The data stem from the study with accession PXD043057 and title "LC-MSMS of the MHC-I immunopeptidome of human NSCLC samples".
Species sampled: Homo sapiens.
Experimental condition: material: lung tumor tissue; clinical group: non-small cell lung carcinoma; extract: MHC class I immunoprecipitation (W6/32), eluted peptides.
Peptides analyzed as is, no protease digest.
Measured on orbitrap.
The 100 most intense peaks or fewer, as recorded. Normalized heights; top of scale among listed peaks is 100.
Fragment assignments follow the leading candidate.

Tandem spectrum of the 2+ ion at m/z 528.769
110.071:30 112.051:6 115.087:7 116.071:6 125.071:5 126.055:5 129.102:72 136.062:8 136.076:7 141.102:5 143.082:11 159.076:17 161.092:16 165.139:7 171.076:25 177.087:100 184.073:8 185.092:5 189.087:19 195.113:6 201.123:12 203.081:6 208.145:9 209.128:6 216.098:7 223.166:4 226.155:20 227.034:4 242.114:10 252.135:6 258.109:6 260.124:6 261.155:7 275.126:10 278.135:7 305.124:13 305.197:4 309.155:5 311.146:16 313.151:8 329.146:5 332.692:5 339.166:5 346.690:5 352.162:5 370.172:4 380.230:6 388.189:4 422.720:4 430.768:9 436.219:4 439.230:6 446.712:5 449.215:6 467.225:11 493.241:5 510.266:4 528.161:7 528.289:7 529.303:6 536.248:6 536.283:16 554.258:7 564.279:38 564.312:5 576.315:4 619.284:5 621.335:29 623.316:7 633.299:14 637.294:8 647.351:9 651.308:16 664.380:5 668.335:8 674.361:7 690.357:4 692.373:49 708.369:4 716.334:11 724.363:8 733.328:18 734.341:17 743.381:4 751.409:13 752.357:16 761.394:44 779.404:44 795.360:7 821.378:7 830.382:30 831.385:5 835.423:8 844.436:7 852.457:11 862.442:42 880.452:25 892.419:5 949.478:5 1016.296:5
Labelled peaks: 159.076: y2-H2O; 177.087: y2; 208.145: b2-H2O; 209.128: b2-NH3; 216.098: internal-SGA; 226.155: b2; 242.114: internal-GPS; 252.135: internal-PPG; 260.124: y3-H2O; 278.135: y3; 305.197: b3-H2O; 313.151: internal-PSGA; 339.166: internal-PGPS; 346.690: b8^2+; 380.230: b4; 436.219: internal-PPGPS; 467.225: internal-PGPSGA; 493.241: internal-PPGPSG; 564.312: b6; 621.335: b7; 664.380: a8; 674.361: b8-H2O; 692.373: b8; 751.409: a9; 761.394: b9-H2O; 779.404: b9; 852.457: a10; 862.442: b10-H2O; 880.452: b10; 949.478: b11-H2O
Peptide call: KPPGPSGASTSA
Estimated confidence: 99%
Modified residues: none | Formula: C44H73N13O17 | Share of listed intensity explained: 42% | Bond coverage: 7 of 11 | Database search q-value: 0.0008 | Precursor neutral mass: 1055.523 Da | Residues whose order the peaks leave open: K1-P2, P3-G4, P5-S6, S11-A12